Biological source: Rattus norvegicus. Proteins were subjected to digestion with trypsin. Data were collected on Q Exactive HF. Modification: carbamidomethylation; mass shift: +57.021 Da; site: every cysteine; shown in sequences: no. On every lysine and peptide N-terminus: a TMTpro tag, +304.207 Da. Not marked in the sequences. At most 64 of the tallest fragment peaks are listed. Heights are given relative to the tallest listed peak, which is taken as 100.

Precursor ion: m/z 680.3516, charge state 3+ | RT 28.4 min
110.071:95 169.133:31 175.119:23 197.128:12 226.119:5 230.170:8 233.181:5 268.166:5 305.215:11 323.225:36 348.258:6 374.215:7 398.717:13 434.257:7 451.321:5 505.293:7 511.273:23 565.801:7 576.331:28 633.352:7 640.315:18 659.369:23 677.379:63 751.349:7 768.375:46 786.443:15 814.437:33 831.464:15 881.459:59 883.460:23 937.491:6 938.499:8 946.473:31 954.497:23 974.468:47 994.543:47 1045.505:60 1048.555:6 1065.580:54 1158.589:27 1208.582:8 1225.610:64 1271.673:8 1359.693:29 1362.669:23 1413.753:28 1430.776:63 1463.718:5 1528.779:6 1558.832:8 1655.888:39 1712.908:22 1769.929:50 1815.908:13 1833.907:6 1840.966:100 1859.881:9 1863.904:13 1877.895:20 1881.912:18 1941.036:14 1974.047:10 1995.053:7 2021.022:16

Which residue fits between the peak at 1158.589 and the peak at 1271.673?
Measured gap 113.084 versus residue mass 113.084: a match to leucine or isoleucine (L/I).

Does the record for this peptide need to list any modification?
Modifications to report: none.

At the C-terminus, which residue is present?
R, that is, arginine.

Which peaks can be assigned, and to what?
110.071 [Imm-H], 1225.610 [y10], 677.379 [b4], 1045.505 [b7], 881.459 [y7], 1065.580 [y9], 994.543 [y8], 974.468 [b6], 768.375 [y6], 814.437 [b5], 946.473 [a6], 576.331 [b3], 1158.589 [b8], 175.119 [y1], 1362.669 [y11], 659.369 [b4-H2O], 511.273 [y4], 640.315 [y5], 786.443 [a5], 398.717 [b5-H2O^2+], 305.215 [tag ion], 1271.673 [b9], 1208.582 [y10-NH3], 374.215 [y3], 434.257 [b1], 505.293 [b2], 751.349 [y6-NH3], 1528.779 [b11], 1048.555 [y9-NH3], 1463.718 [y12]

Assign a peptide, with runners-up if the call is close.
EAATHCALLQEHAQR
Estimated confidence: almost certain

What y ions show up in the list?
y1, y3, y4, y5, y6, y7, y8, y9, y10, y11 and y12.